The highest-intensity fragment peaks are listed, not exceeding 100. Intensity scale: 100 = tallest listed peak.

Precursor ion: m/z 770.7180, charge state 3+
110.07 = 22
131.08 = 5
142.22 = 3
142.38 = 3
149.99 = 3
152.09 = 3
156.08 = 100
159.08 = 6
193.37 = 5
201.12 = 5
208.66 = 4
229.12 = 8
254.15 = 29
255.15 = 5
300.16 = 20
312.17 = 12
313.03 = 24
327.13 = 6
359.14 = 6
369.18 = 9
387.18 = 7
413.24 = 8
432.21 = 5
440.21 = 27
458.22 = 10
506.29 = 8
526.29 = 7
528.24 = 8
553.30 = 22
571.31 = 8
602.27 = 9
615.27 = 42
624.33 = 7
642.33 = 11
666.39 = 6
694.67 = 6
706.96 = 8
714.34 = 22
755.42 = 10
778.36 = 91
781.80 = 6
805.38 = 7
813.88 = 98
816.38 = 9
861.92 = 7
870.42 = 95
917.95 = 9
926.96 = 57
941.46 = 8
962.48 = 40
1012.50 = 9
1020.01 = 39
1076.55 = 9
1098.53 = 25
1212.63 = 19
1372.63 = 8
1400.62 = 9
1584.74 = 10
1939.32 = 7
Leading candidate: GTLDALLAGERDPWTVSSEGVH
Chance of being right: 99%
Runners-up: none
Modified residues: none; Elemental formula: C100H156N28O35; Mass error: +1.5 ppm; Matched intensity: 82%; Precursor neutral mass: 2309.132 Da
Peak assignments: imm. H 110.07 | a_2 131.08 | y_1 156.08 | b_2 159.08 | int(TV) 201.12 | int(LD) 229.12 | b_3-18 254.15 | y_2 255.15 | int(LDA) 300.16 | y_3 312.17 | b_4-18 369.18 | b_4 387.18 | b_5-18 440.21 | b_5 458.22 | y_5 528.24 | b_6-18 553.30 | b_6 571.31 | y_6 615.27 | b_7-18 666.39 | y_7 714.34 | b_8 755.42 | y_14(2+) 778.36 | y_15-17(2+) 805.38 | y_15(2+) 813.88 | y_16-17(2+) 861.92 | y_16(2+) 870.42 | y_17-18(2+) 917.95 | y_17(2+) 926.96 | y_18(2+) 962.48 | y_19(2+) 1020.01 | y_20(2+) 1076.55 | y_10 1098.53 | b_12 1212.63

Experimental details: The sample analysed here came from Homo sapiens. Ions fragmented via HCD.